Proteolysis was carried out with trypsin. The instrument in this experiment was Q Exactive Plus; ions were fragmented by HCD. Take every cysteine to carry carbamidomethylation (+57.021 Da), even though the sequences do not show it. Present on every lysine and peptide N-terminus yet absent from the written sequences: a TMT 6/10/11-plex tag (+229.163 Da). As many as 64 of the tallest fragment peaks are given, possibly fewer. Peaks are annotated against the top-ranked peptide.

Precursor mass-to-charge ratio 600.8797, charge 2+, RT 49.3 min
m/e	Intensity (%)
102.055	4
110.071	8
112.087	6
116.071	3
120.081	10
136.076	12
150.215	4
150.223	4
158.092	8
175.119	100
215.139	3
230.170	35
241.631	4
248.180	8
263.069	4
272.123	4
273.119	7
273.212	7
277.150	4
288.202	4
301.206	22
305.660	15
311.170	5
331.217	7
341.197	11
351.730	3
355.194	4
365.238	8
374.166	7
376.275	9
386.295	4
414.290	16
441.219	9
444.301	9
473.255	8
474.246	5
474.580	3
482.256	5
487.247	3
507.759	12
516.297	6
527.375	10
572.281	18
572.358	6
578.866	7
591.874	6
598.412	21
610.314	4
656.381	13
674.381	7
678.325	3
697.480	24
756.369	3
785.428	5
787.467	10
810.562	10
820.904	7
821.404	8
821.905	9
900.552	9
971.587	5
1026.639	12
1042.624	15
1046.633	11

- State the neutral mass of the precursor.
  1199.745 Da, which is the difference m/z − 1.00728 multiplied by 2.

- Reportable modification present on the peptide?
  No reportable modification.

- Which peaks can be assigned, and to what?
  y1 +R (175.12), y6 (674.38), y7 +L (787.47), y8 +I (900.55), b1 +A (301.21), b2 +I (414.29), b3 +L (527.38), b4 +A (598.41), b5 +V (697.48), b6 +L (810.56), b8 +TD (1026.64), y1-17 (158.09), y2-17 (273.12), y3-17 (374.17), y4-17 (487.25), a1 (273.21), a2 (386.30), parent-18^2 (591.87), int. LT (215.14), imm(R-17) (112.09), cleaved tag (230.17)

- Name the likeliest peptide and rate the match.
  AILAVLTDR
Confidence: 0.99
Other contenders: none

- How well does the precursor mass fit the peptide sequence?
  Computed m/z 600.8793, giving +0.7 ppm error.